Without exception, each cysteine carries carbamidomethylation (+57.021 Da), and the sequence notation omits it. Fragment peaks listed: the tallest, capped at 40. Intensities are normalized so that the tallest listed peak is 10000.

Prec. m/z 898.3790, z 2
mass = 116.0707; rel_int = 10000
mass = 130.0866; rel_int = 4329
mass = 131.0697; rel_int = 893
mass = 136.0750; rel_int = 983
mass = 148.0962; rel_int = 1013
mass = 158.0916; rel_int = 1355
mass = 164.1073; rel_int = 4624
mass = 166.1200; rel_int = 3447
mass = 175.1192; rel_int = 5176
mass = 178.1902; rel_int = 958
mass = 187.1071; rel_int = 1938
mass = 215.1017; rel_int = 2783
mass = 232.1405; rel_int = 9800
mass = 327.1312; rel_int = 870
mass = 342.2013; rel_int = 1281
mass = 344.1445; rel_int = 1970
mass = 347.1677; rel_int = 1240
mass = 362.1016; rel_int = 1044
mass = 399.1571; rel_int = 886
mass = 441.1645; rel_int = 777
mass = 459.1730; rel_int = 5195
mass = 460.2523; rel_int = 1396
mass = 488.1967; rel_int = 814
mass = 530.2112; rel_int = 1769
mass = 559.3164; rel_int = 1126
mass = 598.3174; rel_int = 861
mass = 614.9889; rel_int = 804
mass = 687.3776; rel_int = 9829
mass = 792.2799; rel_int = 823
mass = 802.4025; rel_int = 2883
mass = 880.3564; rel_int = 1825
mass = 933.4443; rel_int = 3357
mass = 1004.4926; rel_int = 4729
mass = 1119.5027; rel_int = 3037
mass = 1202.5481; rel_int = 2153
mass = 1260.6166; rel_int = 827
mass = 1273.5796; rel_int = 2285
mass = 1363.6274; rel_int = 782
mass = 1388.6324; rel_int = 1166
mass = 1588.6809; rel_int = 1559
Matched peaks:
y1+ +R	175.1192
y2+ +G	232.1405
y3+ +D	347.1677
y4+ +L	460.2523
y5+ +V	559.3164
y7+ +GA	687.3776
y8+ +D	802.4025
y9+ +M	933.4443
y10+ +A	1004.4926
y11+ +D	1119.5027
b2+ +[Dimethyl]-DA	215.1017
b3+ +E	344.1445
b4+ +D	459.1730
b5+ +A	530.2112
b7+ +M[Oxidation]D	792.2799
y1-NH3+	158.0916
y12-CH4SO+	1202.5481
y13-CH4SO+	1273.5796
y16-CH4SO+	1588.6809
b4-H2O+	441.1645
a1+	116.0707
a2+	187.1071
Candidate sequences:
- [Dimethyl]-DAEDAM[Oxidation]DAMDGAVLDGR (confidence 90%)
Modifications: dimethylation on the N-terminus and oxidation on M6
Molecular formula: C70H114N20O31S2
Mass error: +1.9 ppm
Explained intensity: 73%
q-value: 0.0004
Measured neutral mass: 1794.743 Da

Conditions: The sample derives from Mus musculus. Cleavage enzyme: trypsin. The peptide ions were fragmented by HCD; the mass spectrometer was LTQ Orbitrap.